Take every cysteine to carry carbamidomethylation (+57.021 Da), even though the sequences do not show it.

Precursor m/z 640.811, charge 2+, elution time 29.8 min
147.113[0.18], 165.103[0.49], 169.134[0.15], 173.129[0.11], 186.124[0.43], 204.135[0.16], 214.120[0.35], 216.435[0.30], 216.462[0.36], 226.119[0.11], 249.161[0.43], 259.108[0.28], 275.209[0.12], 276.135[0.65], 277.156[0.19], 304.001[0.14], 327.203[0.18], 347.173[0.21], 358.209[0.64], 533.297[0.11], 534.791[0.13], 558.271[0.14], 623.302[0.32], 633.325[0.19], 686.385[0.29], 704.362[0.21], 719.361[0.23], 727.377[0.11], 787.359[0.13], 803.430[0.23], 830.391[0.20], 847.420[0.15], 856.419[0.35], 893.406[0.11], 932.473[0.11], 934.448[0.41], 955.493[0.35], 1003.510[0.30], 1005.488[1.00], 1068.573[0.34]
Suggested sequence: FQASQGESLEGK
Certainty: very high
Alternatives: none
Monoisotopic mass: 1279.6044 Da | Share of listed intensity explained: 38% | Bond coverage: 7 of 11 | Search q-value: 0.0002 | Protein: Pogo transposable element derived with ZNF domain (POGZ, E1BPS7) | Residues: 1026-1037 | Neutral mass: 1279.607 Da | Order taken from the database: F1-Q2, G6-E7, S8-E10
Assignments: y1 (147.11), y2-H2O (186.12), y2 (204.14), b2-NH3 (259.11), b2 (276.14), b3 (347.17), y5 (533.30), y11-H2O++ (558.27), y7 (719.36), y8-NH3 (830.39), y8 (847.42), y9 (934.45), y10 (1005.49)
Likely interfering peptide: NVLVESEHQVK, charge 2, m/z 641.34; its peaks: b2 (214.12), b3 (327.20), y6 (727.38), y7 (856.42), y8 (955.49), y9 (1068.57)

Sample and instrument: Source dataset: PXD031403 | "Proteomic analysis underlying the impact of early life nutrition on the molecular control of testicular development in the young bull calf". The sample was taken from Bos taurus. Peptides were generated by digestion with trypsin. MS instrument: Q Exactive | fragmentation: HCD.